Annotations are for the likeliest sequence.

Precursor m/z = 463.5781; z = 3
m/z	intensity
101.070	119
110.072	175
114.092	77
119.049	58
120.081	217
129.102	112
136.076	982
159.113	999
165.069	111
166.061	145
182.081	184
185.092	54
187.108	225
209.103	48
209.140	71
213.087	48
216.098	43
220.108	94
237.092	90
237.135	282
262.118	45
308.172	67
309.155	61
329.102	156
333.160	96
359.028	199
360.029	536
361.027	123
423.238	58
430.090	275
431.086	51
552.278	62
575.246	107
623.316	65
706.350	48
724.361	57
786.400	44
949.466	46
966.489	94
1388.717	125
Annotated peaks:
mz,ion
182.081,y1
966.489,y8
552.278,y9++
187.108,b2
423.238,b4
623.316,b6
724.361,b7
949.466,y8-NH3
706.350,b7-H2O
159.113,a2
1388.717,precursor
209.103,internal HA
209.140,internal VH-CO
237.135,internal VH
308.172,internal VHA
101.070,Q immonium
110.072,H immonium
136.076,Y immonium
Rank 1: SVVHAETKLQNY [0.99]
Mods: none

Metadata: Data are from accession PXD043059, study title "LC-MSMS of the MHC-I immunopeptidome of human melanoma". The sample material stems from Homo sapiens. Experimental condition: extract: MHC class I immunoprecipitated peptides. Take into account that no protease digestion was applied to these peptides. The instrument in this experiment was orbitrap.